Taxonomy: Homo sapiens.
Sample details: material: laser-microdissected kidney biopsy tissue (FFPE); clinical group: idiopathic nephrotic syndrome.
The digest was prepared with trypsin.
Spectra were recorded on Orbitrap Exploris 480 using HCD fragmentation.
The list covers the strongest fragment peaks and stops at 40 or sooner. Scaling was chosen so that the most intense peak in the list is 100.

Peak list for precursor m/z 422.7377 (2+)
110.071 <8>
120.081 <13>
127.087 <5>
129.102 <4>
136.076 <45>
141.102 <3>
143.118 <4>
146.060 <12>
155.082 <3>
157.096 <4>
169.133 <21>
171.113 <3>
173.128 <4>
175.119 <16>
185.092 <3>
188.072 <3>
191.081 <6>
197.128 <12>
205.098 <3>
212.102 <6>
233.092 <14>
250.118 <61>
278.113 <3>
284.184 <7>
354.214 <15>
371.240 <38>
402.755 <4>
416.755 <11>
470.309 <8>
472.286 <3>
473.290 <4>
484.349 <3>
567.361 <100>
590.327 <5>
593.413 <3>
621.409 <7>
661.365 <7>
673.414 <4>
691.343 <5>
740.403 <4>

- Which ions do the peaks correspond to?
    175.119 y1+
  371.240 y3+
  470.309 y4+
  567.361 y5+
  284.184 y5++
  278.113 b2+
  354.214 y3-NH3+
  250.118 a2+
  169.133 int(PV-CO)
  197.128 int(PV)
  136.076 imm Y

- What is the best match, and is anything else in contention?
  - NYPVPVR | 0.95